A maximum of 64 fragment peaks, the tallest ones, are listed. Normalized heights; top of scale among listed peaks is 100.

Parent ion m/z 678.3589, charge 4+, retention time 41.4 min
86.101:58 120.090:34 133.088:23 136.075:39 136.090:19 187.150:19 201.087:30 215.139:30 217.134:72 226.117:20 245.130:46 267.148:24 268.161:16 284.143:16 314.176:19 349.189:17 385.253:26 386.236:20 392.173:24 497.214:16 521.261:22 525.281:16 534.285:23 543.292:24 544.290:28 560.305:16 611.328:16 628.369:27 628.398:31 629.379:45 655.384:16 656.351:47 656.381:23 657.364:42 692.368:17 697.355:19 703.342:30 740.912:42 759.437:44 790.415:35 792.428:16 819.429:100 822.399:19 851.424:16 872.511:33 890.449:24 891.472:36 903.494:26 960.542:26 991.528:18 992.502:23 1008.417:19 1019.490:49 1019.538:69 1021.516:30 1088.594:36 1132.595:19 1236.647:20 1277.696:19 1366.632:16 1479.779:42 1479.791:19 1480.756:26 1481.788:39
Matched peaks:
  759.437 y6
  872.511 y7
  1088.594 y9
  1479.779 y12
  543.292 b5
  656.381 b6
  819.429 b7
  1132.595 b10
  385.253 y3-H2O
  386.236 y3-NH3
  1019.538 y17-NH3++
  525.281 b5-H2O
  656.351 b12-NH3++
  136.075 imm Y
Possible identities:
1. LRESGIYAEIVPFFESIENIQKK: 90%
Molecular formula: C125H196N30O37
Mass error: -11.5 ppm
Explained intensity: 29%
Bonds covered: 8 of 22
Measured neutral mass: 2709.406 Da
Residues the ladder does not order: L1-G5, A8-I10, P12-F14, E15-S16, E18-K23

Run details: The sample: organism: Helicobacter pylori. Protein digestion was performed with trypsin.